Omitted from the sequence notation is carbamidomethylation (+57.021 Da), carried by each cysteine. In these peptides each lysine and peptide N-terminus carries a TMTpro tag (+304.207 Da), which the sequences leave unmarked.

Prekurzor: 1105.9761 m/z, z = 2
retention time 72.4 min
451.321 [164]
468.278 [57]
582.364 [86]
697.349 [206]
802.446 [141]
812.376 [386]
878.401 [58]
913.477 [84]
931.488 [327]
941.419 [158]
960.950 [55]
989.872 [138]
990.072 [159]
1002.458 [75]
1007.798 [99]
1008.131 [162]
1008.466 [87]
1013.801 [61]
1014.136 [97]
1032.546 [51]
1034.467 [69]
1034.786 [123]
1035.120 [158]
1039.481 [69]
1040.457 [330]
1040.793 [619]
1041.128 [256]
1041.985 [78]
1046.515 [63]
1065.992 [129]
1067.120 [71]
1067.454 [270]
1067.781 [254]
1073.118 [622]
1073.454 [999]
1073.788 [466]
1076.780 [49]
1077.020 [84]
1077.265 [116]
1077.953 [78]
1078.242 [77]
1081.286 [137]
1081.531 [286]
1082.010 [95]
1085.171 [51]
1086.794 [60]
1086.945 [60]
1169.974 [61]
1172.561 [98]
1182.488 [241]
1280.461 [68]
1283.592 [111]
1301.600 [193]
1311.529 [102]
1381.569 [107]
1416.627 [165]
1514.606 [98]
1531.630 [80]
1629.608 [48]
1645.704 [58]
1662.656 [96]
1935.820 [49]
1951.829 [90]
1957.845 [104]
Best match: YNDDEGS[Phospho]DEGYMK
Match confidence: 0.99
Alternative assignments: none
Elemental formula: C78[13C]14H138N17[15N]4O37PS | Theoretical neutral mass: 2209.9372 Da | Mass error: +0.2 ppm | Matched intensity: 33% | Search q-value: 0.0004 | From protein: rRNA (Cytosine-C(5))-methyltransferase, putative (PF3D7_1129400, Q8II69) | Location: 105-117 | Organism: Plasmodium falciparum | Residues the ladder does not order: N2-D3, G6-S7, G10-Y11
Assignments: 451.321 y1 | 468.278 b1 | 582.364 y2 | 697.349 b3 | 802.446 y4 | 812.376 b4 | 913.477 y5-H2O | 931.488 y5 | 941.419 b5 | 1046.515 y6 | 1067.454 b7-H3PO4 | 1172.561 y8-H3PO4 | 1182.488 b8-H3PO4 | 1280.461 b8 | 1301.600 y9-H3PO4 | 1311.529 b9-H3PO4 | 1381.569 y9-H2O | 1416.627 y10-H3PO4 | 1514.606 y10 | 1531.630 b11-H3PO4 | 1629.608 b11 | 1645.704 y12-H3PO4 | 1662.656 b12-H3PO4

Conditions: Source organism: Plasmodium falciparum 3D7. Conditions of this sample: strain: 3D7; material: schizonts; treatment: compound 2 for 2 h then washout for 15 min; extract: phosphopeptides (SMOAC TiO2 and Fe-NTA), high pH reversed-phase fraction; tmt mix: PKG-GFP control, pkg T695A and pkg T695E lines (rapamycin treated), 3 biological x 2 technical replicates; fraction: 4. Digest: trypsin. Acquisition: CID on Orbitrap Eclipse.